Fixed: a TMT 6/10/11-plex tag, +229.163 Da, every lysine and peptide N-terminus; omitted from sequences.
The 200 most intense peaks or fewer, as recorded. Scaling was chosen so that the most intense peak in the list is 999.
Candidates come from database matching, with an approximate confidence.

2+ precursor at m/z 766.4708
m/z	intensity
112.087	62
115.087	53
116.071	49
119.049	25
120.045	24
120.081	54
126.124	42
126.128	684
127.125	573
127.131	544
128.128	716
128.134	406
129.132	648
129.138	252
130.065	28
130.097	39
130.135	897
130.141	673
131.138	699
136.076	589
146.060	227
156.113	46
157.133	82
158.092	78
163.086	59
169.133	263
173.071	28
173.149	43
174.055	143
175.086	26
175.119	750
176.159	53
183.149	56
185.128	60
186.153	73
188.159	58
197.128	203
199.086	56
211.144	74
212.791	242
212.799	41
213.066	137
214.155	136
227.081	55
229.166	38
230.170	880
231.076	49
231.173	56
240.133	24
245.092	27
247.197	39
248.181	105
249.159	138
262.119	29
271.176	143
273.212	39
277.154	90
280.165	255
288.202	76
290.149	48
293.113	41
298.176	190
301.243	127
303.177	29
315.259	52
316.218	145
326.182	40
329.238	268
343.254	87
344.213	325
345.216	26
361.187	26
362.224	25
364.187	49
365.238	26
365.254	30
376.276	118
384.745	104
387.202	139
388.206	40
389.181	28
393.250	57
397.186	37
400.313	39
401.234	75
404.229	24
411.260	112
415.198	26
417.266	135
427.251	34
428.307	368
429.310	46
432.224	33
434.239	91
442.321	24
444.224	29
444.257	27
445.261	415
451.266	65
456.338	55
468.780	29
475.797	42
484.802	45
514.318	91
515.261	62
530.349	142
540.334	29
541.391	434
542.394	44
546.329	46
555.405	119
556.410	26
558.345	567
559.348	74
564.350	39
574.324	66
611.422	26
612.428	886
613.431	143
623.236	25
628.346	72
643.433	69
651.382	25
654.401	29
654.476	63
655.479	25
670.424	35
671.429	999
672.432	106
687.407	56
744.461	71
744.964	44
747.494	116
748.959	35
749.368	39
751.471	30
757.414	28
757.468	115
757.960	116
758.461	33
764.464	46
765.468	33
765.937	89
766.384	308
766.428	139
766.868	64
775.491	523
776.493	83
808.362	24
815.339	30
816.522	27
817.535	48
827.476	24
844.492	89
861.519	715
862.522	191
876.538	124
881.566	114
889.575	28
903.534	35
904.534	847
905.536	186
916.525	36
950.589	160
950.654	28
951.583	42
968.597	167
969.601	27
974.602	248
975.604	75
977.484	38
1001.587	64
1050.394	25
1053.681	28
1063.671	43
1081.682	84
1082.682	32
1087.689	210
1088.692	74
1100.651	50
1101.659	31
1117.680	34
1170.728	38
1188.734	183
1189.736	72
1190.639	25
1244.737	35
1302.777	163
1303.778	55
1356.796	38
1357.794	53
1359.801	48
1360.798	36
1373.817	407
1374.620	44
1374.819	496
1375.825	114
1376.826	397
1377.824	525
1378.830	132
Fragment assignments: y1 +R at 175.12, y2 +I at 288.20, y3 +Y at 451.27, y4 +L at 564.35, y5 +S at 651.38, y6 +L at 764.46, y7 +P at 861.52, y8 +L at 974.60, y9 +L at 1087.69, y10 +T at 1188.73, b1 +N at 344.21, b2 +T at 445.26, b3 +L at 558.35, b4 +L at 671.43, b6 +PL at 881.57, b7 +S at 968.60, b8 +L at 1081.68, b9 +Y at 1244.74, y1-NH3 at 158.09, y2-NH3 at 271.18, y3-NH3 at 434.24, y7-NH3 at 844.49, y10-H2O at 1170.73, b2-H2O at 427.25, b3-H2O at 540.33, b4-NH3 at 654.40, b7-H2O at 950.59, b8-H2O at 1063.67, a1 at 316.22, a2 at 417.27, a3 at 530.35, a4 at 643.43, a8 at 1053.68, p-H2O²⁺ at 757.47, p-NH3²⁺ at 757.96, int(PLS-H2O) at 280.17, int(PLS) at 298.18, int(SLY) at 364.19, int(LPLS) at 411.26, int(PLSLY) at 574.32, int(PLSLYI) at 687.41, Imm-R-NH3 at 112.09, Imm-Y at 136.08, tag ion at 230.17, tag reporter at 126.12, tag reporter at 126.13, tag reporter at 127.13, tag reporter at 127.13, tag reporter at 128.13, tag reporter at 128.13, tag reporter at 129.13, tag reporter at 129.14, tag reporter at 130.14, tag reporter at 130.14, tag reporter at 131.14, tag ion 13C at 231.17, b1 13C at 345.22, b3 13C at 559.35, b4 13C at 672.43, p-NH3²⁺ 13C at 758.46, y6 13C at 765.47, y7 13C at 862.52, b7-H2O 13C at 951.58, b7 13C at 969.60, y8 13C at 975.60, b8 13C at 1082.68, y9 13C at 1088.69, y10 13C at 1189.74
Leading candidate: NTLLPLSLYIR (0.99)
Mods: only the fixed ones
Molecular formula: C69[13C]4H123N16[15N]O18
Monoisotopic mass: 1530.9337 Da
Error: -4.3 ppm
Matched intensity: 55%
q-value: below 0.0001
Protein: NADH dehydrogenase (ubiquinone) complex I, assembly factor 6 (NDUFAF6, A0A9L0SZV1)
Organism: Equus caballus
Observed mass: 1530.927 Da
Order not fixed by the main ion series: none

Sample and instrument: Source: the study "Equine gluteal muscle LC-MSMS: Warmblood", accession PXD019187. In terms of species, the sample is from Equus caballus. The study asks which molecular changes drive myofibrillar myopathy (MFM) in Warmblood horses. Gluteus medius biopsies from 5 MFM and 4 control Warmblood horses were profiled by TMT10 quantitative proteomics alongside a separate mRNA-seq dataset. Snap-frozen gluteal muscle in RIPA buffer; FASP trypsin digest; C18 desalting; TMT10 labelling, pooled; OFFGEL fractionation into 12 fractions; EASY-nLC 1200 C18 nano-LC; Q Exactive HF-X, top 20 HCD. Sample details: strain: Warmblood; material: gluteus medius muscle; mixed groups: myofibrillar myopathy and control horses in one TMT10 set; extract: RIPA buffer protein extract, tryptic peptides. The digestion used trypsin.